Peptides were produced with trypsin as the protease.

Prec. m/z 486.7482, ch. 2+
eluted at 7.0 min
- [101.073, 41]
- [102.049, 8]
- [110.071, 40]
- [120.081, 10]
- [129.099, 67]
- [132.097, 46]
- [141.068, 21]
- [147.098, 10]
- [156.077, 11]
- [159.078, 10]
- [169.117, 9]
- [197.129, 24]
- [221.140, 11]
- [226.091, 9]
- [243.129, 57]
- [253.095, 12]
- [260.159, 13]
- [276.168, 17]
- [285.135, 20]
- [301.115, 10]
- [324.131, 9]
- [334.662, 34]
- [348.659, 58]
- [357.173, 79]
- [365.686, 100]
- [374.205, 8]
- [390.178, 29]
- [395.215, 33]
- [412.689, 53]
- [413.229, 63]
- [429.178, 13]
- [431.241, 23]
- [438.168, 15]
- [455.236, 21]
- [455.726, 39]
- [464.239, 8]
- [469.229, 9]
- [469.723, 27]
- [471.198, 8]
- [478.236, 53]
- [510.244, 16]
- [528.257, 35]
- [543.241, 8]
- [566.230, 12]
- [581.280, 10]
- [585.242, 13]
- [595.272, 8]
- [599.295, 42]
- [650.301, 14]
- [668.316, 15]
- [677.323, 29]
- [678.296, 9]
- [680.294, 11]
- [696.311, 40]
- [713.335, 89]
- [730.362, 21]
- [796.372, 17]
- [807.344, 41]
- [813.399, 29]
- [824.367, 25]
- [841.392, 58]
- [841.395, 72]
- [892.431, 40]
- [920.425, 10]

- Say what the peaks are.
  b6 = 713.335; b6^2+ = 357.173; b7 = 841.395; b3 = 413.229; b6-NH3^2+ = 348.659; b7-NH3^2+ = 412.689; parent-NH3^2+ = 478.236; b5 = 599.295; b6-NH3 = 696.311; immonium H = 110.071; b4 = 528.257; b3-H2O = 395.215; a7 = 813.399; b7-NH3 = 824.367; FH internal = 285.135; b2 = 276.168; b4-H2O = 510.244; y2 = 260.159; HN[Deamidated] internal = 253.095; y6-NH3 = 680.294; b5-H2O = 581.280; N[Deamidated]AN internal = 301.115; immonium F = 120.081; HN[Deamidated]A internal = 324.131; y5-NH3 = 543.241; y3 = 374.205; FHN[Deamidated]A internal = 471.198

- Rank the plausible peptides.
  KFHN[Deamidated]ANQL, 98%

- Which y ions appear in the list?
  y2 and y3.